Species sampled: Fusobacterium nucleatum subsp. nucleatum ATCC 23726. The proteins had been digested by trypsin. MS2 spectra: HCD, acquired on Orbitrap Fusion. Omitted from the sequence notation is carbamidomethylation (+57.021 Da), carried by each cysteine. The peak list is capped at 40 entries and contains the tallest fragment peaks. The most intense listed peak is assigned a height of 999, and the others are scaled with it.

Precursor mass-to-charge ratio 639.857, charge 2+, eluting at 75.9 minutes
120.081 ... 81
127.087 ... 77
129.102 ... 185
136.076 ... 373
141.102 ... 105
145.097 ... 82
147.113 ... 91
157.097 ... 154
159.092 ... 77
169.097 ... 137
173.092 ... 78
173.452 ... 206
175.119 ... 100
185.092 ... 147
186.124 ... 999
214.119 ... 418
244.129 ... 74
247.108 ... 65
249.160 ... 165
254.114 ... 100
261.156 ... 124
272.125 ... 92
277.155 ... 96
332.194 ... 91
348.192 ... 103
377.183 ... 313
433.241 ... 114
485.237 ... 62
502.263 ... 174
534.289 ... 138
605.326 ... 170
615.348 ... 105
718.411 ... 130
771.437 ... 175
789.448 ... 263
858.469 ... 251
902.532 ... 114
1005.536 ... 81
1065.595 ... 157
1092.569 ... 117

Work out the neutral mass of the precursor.
Neutral mass = 2 × (m/z − 1.00728) = 1277.699 Da.

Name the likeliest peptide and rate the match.
NVYIALATTANK (confidence 99%)

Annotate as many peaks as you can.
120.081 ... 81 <unknown>
127.087 ... 77 <unknown>
129.102 ... 185 <y1-18>
136.076 ... 373 <imm. Y>
141.102 ... 105 <unknown>
145.097 ... 82 <AT-28 internal>
147.113 ... 91 <y1>
157.097 ... 154 <unknown>
159.092 ... 77 <unknown>
169.097 ... 137 <unknown>
173.092 ... 78 <AT internal>
173.452 ... 206 <unknown>
175.119 ... 100 <unknown>
185.092 ... 147 <unknown>
186.124 ... 999 <a2>
214.119 ... 418 <b2>
244.129 ... 74 <y2-17>
247.108 ... 65 <unknown>
249.160 ... 165 <YI-28 internal>
254.114 ... 100 <unknown>
261.156 ... 124 <y2>
272.125 ... 92 <unknown>
277.155 ... 96 <YI internal>
332.194 ... 91 <y3>
348.192 ... 103 <YIA internal>
377.183 ... 313 <b3>
433.241 ... 114 <y4>
485.237 ... 62 <unknown>
502.263 ... 174 <unknown>
534.289 ... 138 <y5>
605.326 ... 170 <y6>
615.348 ... 105 <unknown>
718.411 ... 130 <y7>
771.437 ... 175 <y8-18>
789.448 ... 263 <y8>
858.469 ... 251 <unknown>
902.532 ... 114 <y9>
1005.536 ... 81 <unknown>
1065.595 ... 157 <y10>
1092.569 ... 117 <unknown>
Apparently also in the isolation window: SPSFSGVLPTER (2+), giving y1 175.119, b2 185.092, b3 272.125, y4 502.263, y5 615.348, y8 858.469, y9 1005.536, y10 1092.569